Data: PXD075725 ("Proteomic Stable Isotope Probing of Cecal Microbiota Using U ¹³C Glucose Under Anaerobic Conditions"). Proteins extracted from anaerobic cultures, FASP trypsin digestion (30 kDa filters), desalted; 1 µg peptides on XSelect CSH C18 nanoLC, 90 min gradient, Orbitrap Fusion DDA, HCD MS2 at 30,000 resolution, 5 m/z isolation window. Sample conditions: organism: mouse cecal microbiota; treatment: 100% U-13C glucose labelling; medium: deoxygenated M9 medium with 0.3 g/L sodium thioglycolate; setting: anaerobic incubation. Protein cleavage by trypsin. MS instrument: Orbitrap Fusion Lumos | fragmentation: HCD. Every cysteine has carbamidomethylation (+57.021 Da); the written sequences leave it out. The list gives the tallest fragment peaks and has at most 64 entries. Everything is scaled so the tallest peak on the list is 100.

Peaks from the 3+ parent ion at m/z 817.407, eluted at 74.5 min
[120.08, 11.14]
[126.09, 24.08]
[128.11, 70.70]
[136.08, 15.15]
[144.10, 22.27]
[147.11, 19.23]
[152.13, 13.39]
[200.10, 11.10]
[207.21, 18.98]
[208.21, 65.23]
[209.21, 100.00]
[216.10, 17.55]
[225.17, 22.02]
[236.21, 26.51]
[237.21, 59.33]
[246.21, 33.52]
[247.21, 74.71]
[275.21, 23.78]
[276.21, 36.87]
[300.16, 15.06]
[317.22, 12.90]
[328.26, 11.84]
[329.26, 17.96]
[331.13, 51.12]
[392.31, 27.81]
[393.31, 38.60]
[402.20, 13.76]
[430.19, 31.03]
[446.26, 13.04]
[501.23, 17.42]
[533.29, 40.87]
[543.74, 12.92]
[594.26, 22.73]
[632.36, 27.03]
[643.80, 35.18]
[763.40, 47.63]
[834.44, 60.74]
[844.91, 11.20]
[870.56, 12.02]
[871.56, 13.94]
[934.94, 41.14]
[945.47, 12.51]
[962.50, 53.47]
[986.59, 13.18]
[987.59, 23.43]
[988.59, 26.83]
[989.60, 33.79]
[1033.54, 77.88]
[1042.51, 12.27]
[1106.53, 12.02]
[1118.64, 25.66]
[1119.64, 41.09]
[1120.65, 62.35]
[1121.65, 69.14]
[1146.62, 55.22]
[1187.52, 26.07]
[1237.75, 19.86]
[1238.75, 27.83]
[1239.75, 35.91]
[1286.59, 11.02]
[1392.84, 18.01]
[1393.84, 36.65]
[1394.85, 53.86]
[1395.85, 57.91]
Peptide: TNDVAGDGTTTATVLAQAMVSEGIK
Conf.: 0.99
Other contenders: none
Mods: none
Explained intensity: 29%
Explained peaks:
1033.54: y10+
834.44: y8+
1146.62: y11+
962.50: y9+
331.13: b3+
763.40: y7+
533.29: y5+
430.19: b4+
632.36: y6+
1187.52: b13-H2O+
147.11: y1+
216.10: b2+
501.23: b5+
300.16: int. EGI
402.20: a4+
446.26: y4+
317.22: y3+
945.47: y9-NH3+
1286.59: b14-H2O+